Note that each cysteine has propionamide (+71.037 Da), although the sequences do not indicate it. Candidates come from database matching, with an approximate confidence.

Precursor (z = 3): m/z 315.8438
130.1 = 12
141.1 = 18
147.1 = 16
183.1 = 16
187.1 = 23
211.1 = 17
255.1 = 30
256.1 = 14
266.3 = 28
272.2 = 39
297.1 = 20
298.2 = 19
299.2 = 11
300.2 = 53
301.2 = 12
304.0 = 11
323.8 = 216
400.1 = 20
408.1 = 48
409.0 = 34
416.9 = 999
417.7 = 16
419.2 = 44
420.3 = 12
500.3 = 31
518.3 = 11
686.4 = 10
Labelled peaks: 266.3 = y4²⁺, 323.8 = y5²⁺ +D, 416.9 = y6²⁺ +W, 300.2 = b2 +LW, 272.2 = a2
Proposed sequence: LWDRIDK
Confidence: 98%
Molecular formula: C43H68N12O12; Theoretical neutral mass: 944.5080 Da; Mass error: +1.7 ppm; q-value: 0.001

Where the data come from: Conditions of this sample: run type: fraction series; organism: Methanosaeta and Candidatus Velamenicoccus archaeovorus (enrichment culture); material: cells; medium: methanogenic medium with limonene as carbon source; extract: 10 000 S pellet (10kS cells); fraction: gel slice 02. The digest was prepared with trypsin. MS/MS on LTQ Orbitrap Velos, fragmentation by CID. Fragment masses are of low resolution, good to about 0.5 m/z.